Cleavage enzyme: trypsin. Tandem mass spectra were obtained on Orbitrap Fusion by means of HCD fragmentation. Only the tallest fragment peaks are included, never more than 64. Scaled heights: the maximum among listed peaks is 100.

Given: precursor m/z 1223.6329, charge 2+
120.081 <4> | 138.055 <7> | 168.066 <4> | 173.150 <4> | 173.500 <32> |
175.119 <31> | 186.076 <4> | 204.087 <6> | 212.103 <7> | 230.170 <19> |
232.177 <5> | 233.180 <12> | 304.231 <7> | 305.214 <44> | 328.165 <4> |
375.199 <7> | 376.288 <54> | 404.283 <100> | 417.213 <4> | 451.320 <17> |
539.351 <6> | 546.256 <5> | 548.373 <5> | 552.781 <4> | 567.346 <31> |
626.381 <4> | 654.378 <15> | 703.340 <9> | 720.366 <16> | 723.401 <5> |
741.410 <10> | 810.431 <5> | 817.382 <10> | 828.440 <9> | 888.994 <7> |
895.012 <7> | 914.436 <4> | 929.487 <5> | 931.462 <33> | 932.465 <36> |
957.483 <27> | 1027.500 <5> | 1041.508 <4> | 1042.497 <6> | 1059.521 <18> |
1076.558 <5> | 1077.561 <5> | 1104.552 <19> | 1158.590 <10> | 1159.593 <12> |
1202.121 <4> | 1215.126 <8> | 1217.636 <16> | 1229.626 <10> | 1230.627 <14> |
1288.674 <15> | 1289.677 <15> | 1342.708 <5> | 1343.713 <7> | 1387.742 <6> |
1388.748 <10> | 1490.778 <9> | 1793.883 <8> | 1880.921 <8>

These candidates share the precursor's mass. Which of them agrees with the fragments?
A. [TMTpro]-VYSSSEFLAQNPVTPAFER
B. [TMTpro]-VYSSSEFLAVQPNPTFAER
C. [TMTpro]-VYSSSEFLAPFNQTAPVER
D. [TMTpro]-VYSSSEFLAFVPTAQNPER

The answer is B. The counts of b and y ions that match are 14 for A, 18 for B, 13 for C and 13 for D.

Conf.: 0.99
Fragment ions: 120.081: imm. F, 175.119: y1+, 212.103: internal PN, 305.214: cleaved tag, 375.199: y3+, 376.288: a1+, 404.283: b1+, 417.213: internal PTFA, 539.351: a2+, 546.256: internal PTFAE, 567.346: b2+, 626.381: a3+, 654.378: b3+, 703.340: y6-NH3+, 720.366: y6+, 723.401: b4-H2O+, 741.410: b4+, 810.431: b5-H2O+, 817.382: y7-NH3+, 828.440: b5+, 914.436: y8-NH3+, 929.487: a6+, 931.462: y8+, 932.465: y8+ 13C, 957.483: b6+, 1041.508: y9-H2O+, 1042.497: y9-NH3+, 1059.521: y9+, 1076.558: a7+, 1077.561: a7+ 13C, 1104.552: b7+, 1158.590: y10+, 1159.593: y10+ 13C, 1215.126: precursor-NH3++, 1217.636: b8+, 1229.626: y11+, 1230.627: y11+ 13C, 1288.674: b9+, 1289.677: b9+ 13C, 1342.708: y12+, 1343.713: y12+ 13C, 1387.742: b10+, 1388.748: b10+ 13C